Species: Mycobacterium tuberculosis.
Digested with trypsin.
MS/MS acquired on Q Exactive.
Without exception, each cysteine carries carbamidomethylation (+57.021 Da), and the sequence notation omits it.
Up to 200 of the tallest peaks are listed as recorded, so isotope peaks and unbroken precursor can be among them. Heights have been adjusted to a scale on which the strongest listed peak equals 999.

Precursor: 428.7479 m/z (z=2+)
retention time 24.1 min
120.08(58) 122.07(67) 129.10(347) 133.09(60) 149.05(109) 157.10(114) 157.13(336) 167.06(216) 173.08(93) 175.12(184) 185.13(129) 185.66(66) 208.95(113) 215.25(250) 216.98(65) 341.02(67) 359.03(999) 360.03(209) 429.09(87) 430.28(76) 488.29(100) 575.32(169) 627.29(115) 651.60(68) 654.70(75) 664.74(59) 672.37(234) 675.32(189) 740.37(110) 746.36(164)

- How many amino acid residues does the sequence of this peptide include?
  8 residues long.

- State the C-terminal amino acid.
  R (arginine).

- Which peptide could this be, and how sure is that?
  AIPSALER 99%

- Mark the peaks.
  157.13  a2
175.12  y1
185.13  b2
488.29  y4
575.32  y5
672.37  y6

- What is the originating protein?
  Epimerase family protein Rv2216 (Rv2216, P9WGP7), residues 272 to 279.

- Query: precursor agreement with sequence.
  The m/z should be 428.7480 in theory, so the error is -0.2 ppm.

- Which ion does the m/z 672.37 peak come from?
  You are looking at y6 at m/z 672.37, which corresponds to the last 6 residues (PSALER), charge 1+.